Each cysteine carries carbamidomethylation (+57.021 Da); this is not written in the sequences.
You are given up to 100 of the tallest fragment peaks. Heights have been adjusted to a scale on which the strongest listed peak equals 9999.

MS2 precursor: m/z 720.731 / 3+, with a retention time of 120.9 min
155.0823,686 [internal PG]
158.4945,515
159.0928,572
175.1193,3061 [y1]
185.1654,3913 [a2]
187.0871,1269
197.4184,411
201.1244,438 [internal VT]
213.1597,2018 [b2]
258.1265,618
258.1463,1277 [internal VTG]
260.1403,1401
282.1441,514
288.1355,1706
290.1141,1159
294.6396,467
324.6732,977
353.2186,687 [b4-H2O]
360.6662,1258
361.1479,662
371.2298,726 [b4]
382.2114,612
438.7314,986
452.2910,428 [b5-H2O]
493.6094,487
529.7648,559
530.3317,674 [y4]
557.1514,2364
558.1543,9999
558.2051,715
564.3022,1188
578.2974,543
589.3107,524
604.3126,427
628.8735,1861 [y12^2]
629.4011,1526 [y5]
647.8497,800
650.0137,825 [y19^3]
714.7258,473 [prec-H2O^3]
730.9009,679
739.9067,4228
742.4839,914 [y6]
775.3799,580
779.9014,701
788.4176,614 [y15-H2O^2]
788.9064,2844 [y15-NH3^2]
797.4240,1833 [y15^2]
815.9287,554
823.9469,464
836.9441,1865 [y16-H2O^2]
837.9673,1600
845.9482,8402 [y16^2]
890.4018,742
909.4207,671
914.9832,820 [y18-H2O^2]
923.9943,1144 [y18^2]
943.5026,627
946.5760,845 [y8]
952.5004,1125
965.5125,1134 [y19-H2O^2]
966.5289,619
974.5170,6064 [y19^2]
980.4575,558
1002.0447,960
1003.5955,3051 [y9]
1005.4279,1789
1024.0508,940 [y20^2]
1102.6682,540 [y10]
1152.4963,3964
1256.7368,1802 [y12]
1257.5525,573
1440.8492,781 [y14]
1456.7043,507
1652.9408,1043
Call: IVTGVPDAIPGVGGFIVELLR with a calcium ion in place of two protons (+37.947 Da); the site is not settled [90%]
Species: Chlamydomonas reinhardtii

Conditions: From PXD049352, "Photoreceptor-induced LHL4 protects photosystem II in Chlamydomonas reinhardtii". Sample organism: Chlamydomonas reinhardtii. The protease here was trypsin. Tandem mass spectra were obtained on Orbitrap Exploris 480.